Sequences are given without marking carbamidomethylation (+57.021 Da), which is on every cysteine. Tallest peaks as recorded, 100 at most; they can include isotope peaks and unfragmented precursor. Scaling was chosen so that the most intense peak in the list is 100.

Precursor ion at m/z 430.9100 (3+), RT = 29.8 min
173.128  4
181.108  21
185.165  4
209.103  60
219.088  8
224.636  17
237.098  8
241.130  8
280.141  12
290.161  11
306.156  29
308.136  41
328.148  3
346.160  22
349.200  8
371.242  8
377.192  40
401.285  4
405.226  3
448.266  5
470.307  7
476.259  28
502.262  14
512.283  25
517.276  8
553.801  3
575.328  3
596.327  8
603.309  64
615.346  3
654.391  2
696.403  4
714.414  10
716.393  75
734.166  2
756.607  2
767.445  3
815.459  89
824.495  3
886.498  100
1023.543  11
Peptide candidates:
  VPAHAVITRPET, 99%
Modifications: none
Calculated monoisotopic mass: 1289.7092 Da
Mass error: -0.8 ppm
Intensity explained: 79%
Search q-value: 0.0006
Measured neutral mass: 1289.708 Da
Order taken from the database: P2-A3, P10-T12
Explained peaks:
ion	m/z
y8	886.498
y7	815.459
y6	716.393
y5	603.309
AH internal	209.103
PAHA internal	377.192
PAH internal	306.156
b5	476.259
y9^2	512.283
y3	346.160
AH-CO internal	181.108
y4	502.262
AHA internal	280.141
ITR internal	371.242
y11^2	596.327
VITR internal	470.307
a5	448.266
b4	405.226
b6	575.328
y3-H2O	328.148

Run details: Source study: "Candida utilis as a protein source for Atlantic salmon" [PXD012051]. Sample from Salmo salar. Experimental condition: material: blood plasma. Proteins were proteolysed with trypsin. The mass spectrometer was Q Exactive.